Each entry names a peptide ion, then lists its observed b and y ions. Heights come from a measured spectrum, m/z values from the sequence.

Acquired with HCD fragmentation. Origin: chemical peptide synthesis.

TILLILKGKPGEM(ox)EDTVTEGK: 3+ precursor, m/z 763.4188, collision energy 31
147.113/0.44 = y1
204.134/0.47 = y2
215.139/1.00 = b2
328.223/0.93 = b3
333.177/0.11 = y3
434.225/0.27 = y4
441.307/0.56 = b4
533.293/0.05 = y5
554.391/0.16 = b5
634.341/0.18 = y6
654.785/0.53 = y12++
667.475/0.05 = b6
747.343/0.33 = y14++
749.368/0.11 = y7
811.391/0.51 = y15++
867.933/0.64 = y16++
924.475/0.45 = y17++
980.687/0.07 = b9
981.017/0.31 = y18++
1037.559/0.38 = y19++
1043.061/0.05 = b19++
1308.562/0.33 = y12
1493.679/0.11 = y14

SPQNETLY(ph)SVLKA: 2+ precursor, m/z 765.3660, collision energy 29
185.092/0.23 = b2
218.150/0.87 = y2
313.151/0.08 = b3
331.234/0.30 = y3
427.194/0.25 = b4
430.302/0.07 = y4
517.334/0.21 = y5
556.236/0.46 = b5
657.284/0.12 = b6
673.324/0.18 = y11++
721.850/0.94 = y12++
760.364/0.45 = y6
770.368/0.11 = b7
873.448/0.36 = y7
974.496/1.00 = y8
1013.398/0.16 = b8
1100.430/0.13 = b9
1103.538/0.36 = y9
1199.498/0.18 = b10
1217.581/0.79 = y10
1312.582/0.33 = b11
1345.640/0.07 = y11

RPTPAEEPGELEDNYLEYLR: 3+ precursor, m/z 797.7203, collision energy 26
175.119/0.12 = y1
254.161/0.06 = b2
288.203/0.10 = y2
326.674/0.01 = b6++
355.209/0.07 = b3
391.196/0.04 = b7++
439.722/0.03 = b8++
451.266/0.24 = y3
452.262/0.06 = b4
468.233/0.05 = b9++
523.299/0.07 = b5
532.754/0.29 = b10++
580.309/0.35 = y4
589.296/0.14 = b11++
607.788/0.01 = y9++
652.341/0.22 = b6
653.817/0.09 = b12++
664.330/0.05 = y10++
693.393/0.44 = y5
711.331/0.08 = b13++
768.352/0.10 = b14++
781.384/1.00 = b7
805.888/0.39 = y13++
849.884/0.20 = b15++
856.456/0.16 = y6
906.426/0.04 = b16++
935.458/0.11 = b9
970.499/0.17 = y7
970.947/0.03 = b17++
1052.479/0.02 = b18++
1064.501/0.51 = b10
1069.500/0.03 = y18++
1085.526/0.36 = y8
1177.585/0.11 = b11
1214.569/0.33 = y9
1306.627/0.03 = b12
1327.653/0.12 = y10
1421.654/0.02 = b13
1456.695/0.01 = y11
1513.717/0.02 = y12
1535.697/0.02 = b14
1610.770/0.02 = y13

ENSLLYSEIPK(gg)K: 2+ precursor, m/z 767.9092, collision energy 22
147.113/0.08 = y1
244.093/0.06 = b2
331.125/0.12 = b3
389.251/0.02 = y2
444.209/0.19 = b4
486.303/1.00 = y3
546.308/0.01 = y8++
557.293/0.24 = b5
599.388/0.17 = y4
602.850/0.01 = y9++
646.366/0.06 = y10++
720.356/0.12 = b6
728.430/0.15 = y5
807.388/0.03 = b7
815.462/0.60 = y6
936.431/0.08 = b8
978.525/0.84 = y7
1049.515/0.17 = b9
1091.609/0.35 = y8
1204.694/0.07 = y9
1291.726/0.05 = y10
1388.706/0.05 = b11